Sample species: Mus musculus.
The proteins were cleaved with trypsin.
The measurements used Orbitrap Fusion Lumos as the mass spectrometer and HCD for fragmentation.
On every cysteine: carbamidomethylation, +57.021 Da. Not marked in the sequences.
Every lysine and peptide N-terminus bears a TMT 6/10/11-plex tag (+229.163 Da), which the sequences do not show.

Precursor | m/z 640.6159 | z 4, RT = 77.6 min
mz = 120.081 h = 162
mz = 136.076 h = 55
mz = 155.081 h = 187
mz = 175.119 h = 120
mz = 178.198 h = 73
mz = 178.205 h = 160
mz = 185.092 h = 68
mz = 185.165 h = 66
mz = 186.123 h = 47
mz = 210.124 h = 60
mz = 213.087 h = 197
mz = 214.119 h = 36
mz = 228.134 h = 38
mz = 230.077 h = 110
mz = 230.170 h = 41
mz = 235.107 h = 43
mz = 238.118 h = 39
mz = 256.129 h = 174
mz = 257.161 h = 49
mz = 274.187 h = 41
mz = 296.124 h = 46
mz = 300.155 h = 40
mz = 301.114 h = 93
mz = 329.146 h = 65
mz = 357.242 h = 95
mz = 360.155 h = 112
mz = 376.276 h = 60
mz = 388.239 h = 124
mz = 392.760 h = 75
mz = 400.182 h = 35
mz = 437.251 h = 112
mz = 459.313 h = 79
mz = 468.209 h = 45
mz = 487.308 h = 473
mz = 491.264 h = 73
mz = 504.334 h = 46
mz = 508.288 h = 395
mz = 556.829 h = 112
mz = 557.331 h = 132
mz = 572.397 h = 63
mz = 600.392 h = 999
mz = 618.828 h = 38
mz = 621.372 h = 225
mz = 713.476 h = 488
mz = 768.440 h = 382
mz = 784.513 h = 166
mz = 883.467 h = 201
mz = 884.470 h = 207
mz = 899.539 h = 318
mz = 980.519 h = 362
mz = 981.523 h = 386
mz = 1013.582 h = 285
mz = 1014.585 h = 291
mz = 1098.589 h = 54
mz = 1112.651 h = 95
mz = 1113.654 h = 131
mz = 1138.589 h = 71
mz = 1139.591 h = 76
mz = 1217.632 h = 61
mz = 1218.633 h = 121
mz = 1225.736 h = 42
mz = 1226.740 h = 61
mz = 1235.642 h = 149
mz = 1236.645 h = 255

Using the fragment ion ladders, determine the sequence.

With m/z 640.6159 and charge 4+, the precursor has a neutral mass of 2558.434 Da.

y series (read from the C-terminus; start 19.018, water plus a proton):
y1 175.119: +156.101 = R
y2 274.187: +99.068 = V
y3 437.251: +163.064 = Y
y4 508.288: +71.037 = A
y5 621.372: +113.084 = L/I
y6 768.440: +147.068 = F
y7 883.467: +115.027 = D
y8 980.519: +97.052 = P
y10 1138.589: +158.070 = a gap, perhaps A + S, or G + T
y11 1235.642: +97.053 = P
Last y -> MH+ (whole peptide): 1323.80 = an unresolved gap

Starting from a proton (1.007), the b series reads from the N-terminus:
b2 388.239: +387.232 = a gap, perhaps A + S, or G + T, after taking off the terminal +229.16
b3 487.308: +99.069 = V
b4 600.392: +113.084 = L/I
b5 713.476: +113.084 = L/I
b6 784.513: +71.037 = A
b7 899.539: +115.026 = D
b8 1013.582: +114.043 = N
b9 1112.651: +99.069 = V
b10 1225.736: +113.085 = L/I

Across the two ladders, b 1225.736 to the complement of y 1235.642: 99.07 = V

Sequence with mass gaps: <gap 387.232>VLLADNVLVP<gap 158.070>PDFLAYVR. Mass does not tell L from I, so L stands for either.

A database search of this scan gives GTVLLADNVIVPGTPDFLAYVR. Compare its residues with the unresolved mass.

[+229.1629]-GT accounts for the 387.232 gap (calc. 387.232).
GT accounts for the 158.070 gap (calc. 158.069).
The peptide's calculated mass is 2558.431 Da.

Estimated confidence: 99%
Fragment annotation: y1 at 175.119, y2 at 274.187, y3 at 437.251, y4 at 508.288, y5 at 621.372, y6 at 768.440, y7 at 883.467, y8 at 980.519, y10 at 1138.589, y11 at 1235.642, b2 at 388.239, b3 at 487.308, b4 at 600.392, b5 at 713.476, b6 at 784.513, b7 at 899.539, b8 at 1013.582, b9 at 1112.651, b10 at 1225.736, y2-NH3 at 257.161, y4-NH3 at 491.264, y11-H2O at 1217.632, a3 at 459.313, a4 at 572.397, internal PG at 155.081, internal PD-CO at 185.092, internal NV-CO at 186.123, internal PD at 213.087, internal NV at 214.119, internal DN at 230.077, internal AY at 235.107, internal PGT-H2O at 238.118, internal PGT at 256.129, internal LAD at 300.155, internal ADN at 301.114, internal DNV at 329.146, internal PDF at 360.155, internal ADNV at 400.182, internal PGTPD at 468.209, imm. F at 120.081, imm. Y at 136.076, intact tag at 230.170, y7 13C at 884.470, y8 13C at 981.523, b8 13C at 1014.585, b9 13C at 1113.654, y10 13C at 1139.591, b10 13C at 1226.740